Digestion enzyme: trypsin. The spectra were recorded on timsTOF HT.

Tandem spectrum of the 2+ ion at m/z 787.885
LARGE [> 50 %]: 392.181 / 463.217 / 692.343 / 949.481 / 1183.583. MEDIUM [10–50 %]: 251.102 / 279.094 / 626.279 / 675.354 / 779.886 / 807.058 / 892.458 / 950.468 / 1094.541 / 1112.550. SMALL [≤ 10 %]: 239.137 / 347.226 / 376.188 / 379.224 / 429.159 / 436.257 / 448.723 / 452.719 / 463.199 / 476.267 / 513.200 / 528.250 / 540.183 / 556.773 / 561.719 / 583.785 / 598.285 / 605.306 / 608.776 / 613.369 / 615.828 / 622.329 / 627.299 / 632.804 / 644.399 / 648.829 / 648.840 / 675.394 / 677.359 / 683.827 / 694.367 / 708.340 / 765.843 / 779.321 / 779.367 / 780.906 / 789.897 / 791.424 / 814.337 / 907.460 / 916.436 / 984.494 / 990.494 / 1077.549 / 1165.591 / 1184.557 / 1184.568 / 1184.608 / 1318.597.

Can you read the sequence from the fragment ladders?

The neutral mass calculated from the precursor m/z 787.885 and charge 2+ is 1573.755 Da.

y series, reading in from the C-terminus, initial value water plus a proton (19.018):
y(n) 347.226: +328.208 = a gap, not read here
y(n) 476.267: +129.041 = E
y(n) 605.306: +129.039 = E
y(n) 692.343: +87.037 = S
y(n) 791.424: +99.081 = V
y(n) 892.458: +101.034 = T
y(n) 949.481: +57.023 = G
y(n) 1112.550: +163.069 = Y
y(n) 1183.583: +71.033 = A
End of the y ladder to MH+: 391.18 = a gap, not read here

The b series is read from the N-terminus and starts from a proton (1.007):
b2 279.094: +278.087 = a gap that may be D + Y, or M + M(+15.99) (this step gives no order)
b3 392.181: +113.087 = L/I
b4 463.217: +71.036 = A
b5 626.279: +163.062 = Y

Together the steps give <gap 278.087>LAYGTVSEE<gap 328.208>, with each open stretch written as its mass. L stands for leucine or isoleucine, which have the same mass.

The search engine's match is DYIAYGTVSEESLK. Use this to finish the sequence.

- DY: calculated 278.090, observed 278.087
- SLK: calculated 328.211, observed 328.208
Total: 1573.751 Da calculated, 1573.755 Da from the precursor.

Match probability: 0.99
Matched peaks: y3 +SLK (347.226), y4 +E (476.267), y5 +E (605.306), y6 +S (692.343), y7 +V (791.424), y8 +T (892.458), y9 +G (949.481), y10 +Y (1112.550), y10^2+ (556.773), y11 +A (1183.583), y12^2+ +I (648.840), b2 +DY (279.094), b3 +I (392.181), b4 +A (463.217), b5 +Y (626.279), y10-H2O (1094.541), y11-H2O (1165.591), y11-NH3^2+ (583.785), a2 (251.102), a5 (598.285), prec-NH3^2+ (779.367)